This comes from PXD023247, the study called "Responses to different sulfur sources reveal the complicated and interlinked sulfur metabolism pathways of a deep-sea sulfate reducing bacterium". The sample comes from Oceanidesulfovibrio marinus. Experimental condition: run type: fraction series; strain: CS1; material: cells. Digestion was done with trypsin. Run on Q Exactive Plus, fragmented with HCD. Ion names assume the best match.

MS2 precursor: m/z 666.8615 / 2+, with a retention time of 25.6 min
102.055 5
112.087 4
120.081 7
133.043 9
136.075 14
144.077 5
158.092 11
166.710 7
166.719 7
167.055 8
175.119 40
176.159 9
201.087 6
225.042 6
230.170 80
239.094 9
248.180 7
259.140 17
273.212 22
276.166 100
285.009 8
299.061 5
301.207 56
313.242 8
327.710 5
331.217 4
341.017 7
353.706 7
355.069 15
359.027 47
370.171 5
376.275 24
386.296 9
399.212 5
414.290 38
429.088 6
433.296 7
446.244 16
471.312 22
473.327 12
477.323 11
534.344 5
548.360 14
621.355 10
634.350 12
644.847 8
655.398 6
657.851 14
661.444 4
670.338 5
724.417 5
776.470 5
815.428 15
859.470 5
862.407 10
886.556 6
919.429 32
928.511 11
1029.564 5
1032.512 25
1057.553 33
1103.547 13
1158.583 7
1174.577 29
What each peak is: 175.119 -> y1; 276.166 -> y2; 862.407 -> y7; 919.429 -> y8; 1032.512 -> y9; 301.207 -> b1; 414.290 -> b2; 471.312 -> b3; 655.398 -> b5; 815.428 -> b6; 928.511 -> b7; 1057.553 -> b8; 158.092 -> y1-NH3; 259.140 -> y2-NH3; 273.212 -> a1; 386.296 -> a2; 1029.564 -> a8; 657.851 -> precursor-H2O²⁺; 102.055 -> Imm-E; 112.087 -> Imm-R-NH3; 133.043 -> Imm-C(cam); 230.170 -> cleaved tag
Proposed sequence: [TMT6plex]-ALGPSC[Carbamidomethyl]LETR [99%]
Share of listed intensity explained: 58%; Cleavages seen: 8 of 9; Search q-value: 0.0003; Order not shown by the fragments: P4-S5